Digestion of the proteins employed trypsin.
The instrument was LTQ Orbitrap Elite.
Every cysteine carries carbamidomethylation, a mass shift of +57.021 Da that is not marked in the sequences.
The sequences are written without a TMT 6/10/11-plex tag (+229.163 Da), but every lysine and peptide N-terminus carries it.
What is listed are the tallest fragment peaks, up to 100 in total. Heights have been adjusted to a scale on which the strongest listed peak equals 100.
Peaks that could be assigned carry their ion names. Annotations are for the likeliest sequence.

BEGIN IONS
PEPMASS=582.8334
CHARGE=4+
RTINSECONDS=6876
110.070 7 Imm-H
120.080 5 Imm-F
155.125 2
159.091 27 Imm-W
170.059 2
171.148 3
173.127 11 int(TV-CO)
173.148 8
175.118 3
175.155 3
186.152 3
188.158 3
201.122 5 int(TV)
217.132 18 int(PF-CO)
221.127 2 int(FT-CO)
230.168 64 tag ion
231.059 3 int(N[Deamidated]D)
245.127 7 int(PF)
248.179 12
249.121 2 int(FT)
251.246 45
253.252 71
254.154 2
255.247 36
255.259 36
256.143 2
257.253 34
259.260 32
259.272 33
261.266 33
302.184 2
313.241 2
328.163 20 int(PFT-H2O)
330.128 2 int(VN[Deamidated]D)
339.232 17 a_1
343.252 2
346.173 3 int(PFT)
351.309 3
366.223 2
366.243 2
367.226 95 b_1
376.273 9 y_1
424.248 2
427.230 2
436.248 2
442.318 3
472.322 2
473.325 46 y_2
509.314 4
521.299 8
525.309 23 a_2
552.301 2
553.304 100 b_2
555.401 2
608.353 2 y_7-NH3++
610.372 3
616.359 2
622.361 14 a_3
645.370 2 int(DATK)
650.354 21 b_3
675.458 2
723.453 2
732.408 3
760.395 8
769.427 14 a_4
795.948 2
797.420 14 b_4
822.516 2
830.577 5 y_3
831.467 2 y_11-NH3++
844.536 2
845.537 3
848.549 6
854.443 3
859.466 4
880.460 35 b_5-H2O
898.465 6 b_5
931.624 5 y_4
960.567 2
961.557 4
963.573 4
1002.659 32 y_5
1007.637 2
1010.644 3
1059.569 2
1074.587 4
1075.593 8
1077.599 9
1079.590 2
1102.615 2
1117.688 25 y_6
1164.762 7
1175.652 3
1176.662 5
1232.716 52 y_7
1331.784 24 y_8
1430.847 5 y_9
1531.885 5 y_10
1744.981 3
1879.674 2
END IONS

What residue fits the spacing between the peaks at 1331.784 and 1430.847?
Subtraction gives 99.063, which matches the residue mass of valine (V) (99.068).

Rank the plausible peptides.
HWPFTVVN[Deamidated]DATKPK
Chance of being right: 98%

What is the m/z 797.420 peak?
The signal at m/z 797.420 is annotated b_4: the first 4 residues (HWPF), charge 1+.

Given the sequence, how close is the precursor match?
Error in ppm: -8.6 (calculated m/z 582.8384).